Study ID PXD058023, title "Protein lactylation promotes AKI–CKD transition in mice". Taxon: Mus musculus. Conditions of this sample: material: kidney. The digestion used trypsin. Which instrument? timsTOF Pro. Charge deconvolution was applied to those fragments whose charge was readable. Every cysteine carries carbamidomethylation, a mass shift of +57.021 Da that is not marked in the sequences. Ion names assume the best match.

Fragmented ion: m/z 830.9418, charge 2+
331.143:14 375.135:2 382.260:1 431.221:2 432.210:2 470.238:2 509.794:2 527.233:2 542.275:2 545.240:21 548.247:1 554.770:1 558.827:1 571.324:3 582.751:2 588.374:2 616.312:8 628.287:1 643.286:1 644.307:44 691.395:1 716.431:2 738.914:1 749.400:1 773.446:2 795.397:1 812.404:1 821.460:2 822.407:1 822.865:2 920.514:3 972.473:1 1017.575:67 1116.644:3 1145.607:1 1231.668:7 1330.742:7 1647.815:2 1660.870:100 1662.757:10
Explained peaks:
y5+ 588.374
y7+ +GA 716.431
y8+ +G 773.446
y9+ +F 920.514
y10+ +P 1017.575
y11+ +V 1116.644
y11++ 558.827
y12+ +D 1231.668
y13+ +V 1330.742
b3+ +CAV 331.143
b5+ +VD 545.240
b6+ +V 644.307
b5-H2O+ 527.233
a6+ 616.312
precursor+ 1660.870
Best candidate: CAVVDVPFGGAK(+86.04)AGVK
Confidence: moderate, 80%
Runners-up: CAVVDVPFGGAKAGVK(+86.04), very weak, 10%; something unlisted, very weak, 10%
The site of the modification is ambiguous.
Protein's organism: Mus musculus; Observed mass: 1659.869 Da